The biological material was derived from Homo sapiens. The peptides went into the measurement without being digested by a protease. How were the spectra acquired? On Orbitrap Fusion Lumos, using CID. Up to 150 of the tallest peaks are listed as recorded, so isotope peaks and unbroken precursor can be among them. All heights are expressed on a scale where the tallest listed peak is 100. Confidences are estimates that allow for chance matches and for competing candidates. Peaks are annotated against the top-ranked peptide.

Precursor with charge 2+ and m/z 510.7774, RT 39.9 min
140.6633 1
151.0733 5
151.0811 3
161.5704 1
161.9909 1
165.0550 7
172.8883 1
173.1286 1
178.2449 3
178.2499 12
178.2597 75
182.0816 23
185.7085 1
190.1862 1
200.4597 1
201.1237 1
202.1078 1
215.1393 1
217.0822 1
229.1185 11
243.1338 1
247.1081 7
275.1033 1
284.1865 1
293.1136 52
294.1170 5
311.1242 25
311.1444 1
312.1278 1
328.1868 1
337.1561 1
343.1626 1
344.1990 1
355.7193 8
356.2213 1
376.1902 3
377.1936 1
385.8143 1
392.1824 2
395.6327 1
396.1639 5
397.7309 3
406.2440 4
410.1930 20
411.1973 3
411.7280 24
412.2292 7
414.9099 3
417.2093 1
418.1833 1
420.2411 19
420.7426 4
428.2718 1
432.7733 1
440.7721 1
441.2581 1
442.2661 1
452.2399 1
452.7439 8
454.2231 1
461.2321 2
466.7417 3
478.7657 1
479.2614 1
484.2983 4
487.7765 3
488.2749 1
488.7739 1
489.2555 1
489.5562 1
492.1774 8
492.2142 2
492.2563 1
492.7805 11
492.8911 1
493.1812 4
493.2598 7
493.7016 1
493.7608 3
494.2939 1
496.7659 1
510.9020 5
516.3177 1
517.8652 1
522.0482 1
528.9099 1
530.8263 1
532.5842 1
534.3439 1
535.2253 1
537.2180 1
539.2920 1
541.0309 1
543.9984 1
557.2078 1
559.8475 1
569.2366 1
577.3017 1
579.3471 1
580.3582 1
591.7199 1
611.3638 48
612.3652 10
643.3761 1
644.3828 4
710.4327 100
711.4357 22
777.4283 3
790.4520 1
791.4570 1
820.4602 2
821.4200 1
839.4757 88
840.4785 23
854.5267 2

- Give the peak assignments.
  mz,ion
710.4327,b7
839.4757,b8
293.1136,y2-H2O
611.3638,b6
311.1242,y2
411.7280,b8-NH3++
182.0816,y1
840.4785,b8 iso1
711.4357,b7 iso1
410.1930,y3
420.2411,b8++
229.1185,int. VE
612.3652,b6 iso1
355.7193,b7++
412.2292,b8-NH3++ iso1
294.1170,y2-H2O iso1
420.7426,b8++ iso1
411.1973,y3 iso1
392.1824,y3-H2O
356.2213,b7++ iso1
441.2581,b4
201.1237,int. VE-CO
328.1868,int. VVE
312.1278,y2 iso1

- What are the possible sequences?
  RIGNAVVEY (high)